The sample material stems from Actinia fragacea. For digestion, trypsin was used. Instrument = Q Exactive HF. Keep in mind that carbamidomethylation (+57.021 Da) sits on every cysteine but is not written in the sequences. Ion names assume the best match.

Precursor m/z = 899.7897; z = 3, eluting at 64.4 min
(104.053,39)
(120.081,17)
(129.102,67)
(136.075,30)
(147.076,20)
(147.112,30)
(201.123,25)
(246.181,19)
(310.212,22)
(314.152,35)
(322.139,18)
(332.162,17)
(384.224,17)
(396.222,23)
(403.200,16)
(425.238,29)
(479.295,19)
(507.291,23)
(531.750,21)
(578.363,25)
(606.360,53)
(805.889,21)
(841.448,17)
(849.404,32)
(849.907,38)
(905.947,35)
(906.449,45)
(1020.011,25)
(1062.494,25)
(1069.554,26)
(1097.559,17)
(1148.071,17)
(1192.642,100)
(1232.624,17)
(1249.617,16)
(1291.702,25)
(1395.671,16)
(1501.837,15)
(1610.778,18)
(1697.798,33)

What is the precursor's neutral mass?
Applying (m/z − 1.00728) × 3 yields 2696.347 Da.

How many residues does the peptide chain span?
Residue count: 26.

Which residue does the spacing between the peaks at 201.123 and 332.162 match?
gap=131.039; residue=methionine (M); residue mass=131.040

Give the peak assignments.
147.112 [y1 +K], 246.181 [y2 +V], 841.448 [y8], 1069.554 [y10 +LD], 1232.624 [y11 +Y], 1395.671 [y12 +Y], 1610.778 [y15 +GTG], 805.889 [y15^2], 1697.798 [y16 +S], 849.404 [y16^2], 905.947 [y17^2 +I], 1097.559 [y21^2], 1148.071 [y22^2 +T], 201.123 [b2 +IS], 332.162 [b3 +M], 403.200 [b4 +A], 129.102 [y1-H2O], 314.152 [b3-H2O], 322.139 [internal TGY], 384.224 [internal GVNI], 104.053 [imm M], 136.075 [imm Y], 849.907 [y16^2 isotope], 906.449 [y17^2 isotope]

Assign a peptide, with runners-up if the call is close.
ISMATGVNIISGTGYYLDHTQSAAVK (confidence 99%)

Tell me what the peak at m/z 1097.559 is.
The identity of the m/z 1097.559 peak is y21^2: the last 21 residues (GVNIISGTGYYLDHTQSAAVK), charge 2+.

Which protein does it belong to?
Phosphotriesterase-related protein-like (LOC116288814, A0A6P8H7Q8, Actinia tenebrosa), residues 114 to 139.

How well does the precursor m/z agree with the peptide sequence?
The computed m/z is 899.7899; the error is therefore -0.3 ppm.